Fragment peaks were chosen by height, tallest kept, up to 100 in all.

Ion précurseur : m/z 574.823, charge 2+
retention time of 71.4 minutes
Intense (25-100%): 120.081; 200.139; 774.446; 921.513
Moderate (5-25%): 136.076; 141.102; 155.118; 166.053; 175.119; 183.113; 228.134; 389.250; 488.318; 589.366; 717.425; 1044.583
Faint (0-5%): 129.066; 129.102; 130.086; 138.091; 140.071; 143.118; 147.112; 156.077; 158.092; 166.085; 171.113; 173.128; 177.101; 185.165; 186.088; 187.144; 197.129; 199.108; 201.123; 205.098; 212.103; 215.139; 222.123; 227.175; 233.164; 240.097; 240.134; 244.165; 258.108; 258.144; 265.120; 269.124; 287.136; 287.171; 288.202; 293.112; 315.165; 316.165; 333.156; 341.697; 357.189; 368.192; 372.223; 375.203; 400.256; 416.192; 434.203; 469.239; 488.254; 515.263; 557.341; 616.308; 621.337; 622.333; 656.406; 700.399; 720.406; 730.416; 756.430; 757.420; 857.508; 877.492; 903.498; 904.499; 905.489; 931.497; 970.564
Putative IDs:
1. NIFGQTVTIR [99%]
Monoisotopic mass: 1147.6350 Da
Matched intensity: 72%
Bonds covered: 8 of 9
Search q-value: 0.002
Neutral mass: 1147.631 Da
Order not fixed by the main ion series: N1-I2
Fragment assignments: 120.081 [immonium F], 158.092 [y1-NH3], 173.128 [int. TV-CO], 175.119 [y1], 177.101 [int. FG-CO], 183.113 [int. TV-H2O], 186.088 [int. GQ], 187.144 [int. TI-CO], 197.129 [int. TI-H2O], 200.139 [a2], 201.123 [int. TV], 205.098 [int. FG], 215.139 [int. TI], 228.134 [b2], 269.124 [int. GQT-H2O], 287.136 [int. GQT], 288.202 [y2], 333.156 [int. FGQ], 357.189 [b3-H2O], 372.223 [y3-NH3], 375.203 [b3], 389.250 [y3], 434.203 [int. FGQT], 488.318 [y4], 589.366 [y5], 700.399 [y6-NH3], 717.425 [y6], 756.430 [y7-H2O], 757.420 [y7-NH3], 774.446 [y7], 903.498 [y8-H2O], 921.513 [y8]

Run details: Enzyme used for proteolysis: trypsin. Instrument: Q Exactive; fragmentation: HCD.